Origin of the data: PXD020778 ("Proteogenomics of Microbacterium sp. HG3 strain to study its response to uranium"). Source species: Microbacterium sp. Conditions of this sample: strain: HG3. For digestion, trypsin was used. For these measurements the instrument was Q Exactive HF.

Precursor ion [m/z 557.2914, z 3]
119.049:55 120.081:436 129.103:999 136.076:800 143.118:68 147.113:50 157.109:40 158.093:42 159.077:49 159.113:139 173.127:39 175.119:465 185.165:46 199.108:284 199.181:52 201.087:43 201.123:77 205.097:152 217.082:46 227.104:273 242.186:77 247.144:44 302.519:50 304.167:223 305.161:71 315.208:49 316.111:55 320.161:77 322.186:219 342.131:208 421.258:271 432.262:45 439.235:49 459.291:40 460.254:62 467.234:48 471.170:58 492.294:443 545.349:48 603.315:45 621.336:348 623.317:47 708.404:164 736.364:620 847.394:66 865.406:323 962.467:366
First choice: LKFGVYPEDEAVFR
Estimated confidence: 98%
Molecular formula: C79H116N18O22; Share of listed intensity explained: 76%; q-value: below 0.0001; Precursor neutral mass: 1668.852 Da
Peaks accounted for:
120.081 immonium F
136.076 immonium Y
157.109 y1-H2O
158.093 y1-NH3
175.119 y1
199.108 internal PE-CO
201.087 internal EA
205.097 internal FG
227.104 internal PE
242.186 b2
247.144 internal VF
304.167 internal FGV
305.161 y2-NH3
320.161 internal GVY
322.186 y2
342.131 internal PED
421.258 y3
432.262 internal KFGV
471.170 internal PEDE
492.294 y4
545.349 b5
603.315 y5-H2O
621.336 y5
708.404 b6
736.364 y6
847.394 y7-H2O
865.406 y7
962.467 y8